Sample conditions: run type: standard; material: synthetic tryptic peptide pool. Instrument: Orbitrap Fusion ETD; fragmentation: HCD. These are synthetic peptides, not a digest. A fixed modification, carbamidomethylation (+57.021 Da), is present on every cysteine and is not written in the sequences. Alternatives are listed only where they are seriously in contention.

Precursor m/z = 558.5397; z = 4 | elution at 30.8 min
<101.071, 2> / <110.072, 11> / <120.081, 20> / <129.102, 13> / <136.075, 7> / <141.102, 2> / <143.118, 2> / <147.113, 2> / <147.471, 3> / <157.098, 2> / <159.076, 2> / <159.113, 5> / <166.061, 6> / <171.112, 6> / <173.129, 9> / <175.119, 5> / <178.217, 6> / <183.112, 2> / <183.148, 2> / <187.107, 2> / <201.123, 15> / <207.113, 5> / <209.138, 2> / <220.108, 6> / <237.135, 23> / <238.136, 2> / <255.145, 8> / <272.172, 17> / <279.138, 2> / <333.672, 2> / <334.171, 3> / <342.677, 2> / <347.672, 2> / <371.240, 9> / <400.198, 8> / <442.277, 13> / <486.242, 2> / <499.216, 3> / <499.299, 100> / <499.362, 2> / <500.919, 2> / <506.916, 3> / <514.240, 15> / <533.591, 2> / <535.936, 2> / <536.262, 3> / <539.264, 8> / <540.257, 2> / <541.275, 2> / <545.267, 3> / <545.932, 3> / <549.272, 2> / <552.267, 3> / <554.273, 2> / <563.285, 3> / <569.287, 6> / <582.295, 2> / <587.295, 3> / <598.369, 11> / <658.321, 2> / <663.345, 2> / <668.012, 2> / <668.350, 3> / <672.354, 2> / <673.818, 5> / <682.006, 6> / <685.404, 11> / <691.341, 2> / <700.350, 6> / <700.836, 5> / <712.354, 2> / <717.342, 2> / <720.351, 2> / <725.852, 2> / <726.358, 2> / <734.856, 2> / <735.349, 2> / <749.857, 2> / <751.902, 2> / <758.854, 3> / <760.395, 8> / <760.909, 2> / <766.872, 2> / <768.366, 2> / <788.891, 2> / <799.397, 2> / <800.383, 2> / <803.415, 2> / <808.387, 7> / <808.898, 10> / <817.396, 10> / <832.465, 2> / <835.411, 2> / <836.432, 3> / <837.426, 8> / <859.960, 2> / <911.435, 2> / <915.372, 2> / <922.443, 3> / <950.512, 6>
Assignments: y1 = 175.12; y2 = 272.17; y3 = 371.24; y4 = 442.28; y5 = 499.30; y6 = 598.37; y7 = 685.40; y8 = 832.47; y14^2 = 760.40; b2 = 237.14; b3 = 400.20; b4 = 514.24; b6 = 712.35; b12^2 = 700.35; b14^2 = 817.40; b14^3 = 545.27; y2-17 = 255.15; y14-17^2 = 751.90; b6-18^2 = 347.67; b12-18^2 = 691.34; b14-18^2 = 808.39; b14-17^2 = 808.90; b17-17^2 = 922.44; a2 = 209.14; a4 = 486.24; precursor-17^4 = 554.27; int VG-28 = 129.10; int AV-28 = 143.12; int VG = 157.10; int SV-28 = 159.11; int AV = 171.11; int SV = 187.11; int FSV = 334.17; imm. H = 110.07; imm. F = 120.08; imm. Y = 136.08; b2 13C = 238.14; y14^2 13C = 760.91
First choice: VHYNPTSTKHFSFSVGAVPR (confidence 99%)
Precursor mass error: +0.6 ppm
Matched intensity: 64%
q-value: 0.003
Residues whose order the peaks leave open: V1-H2, P5-T6, S7-S12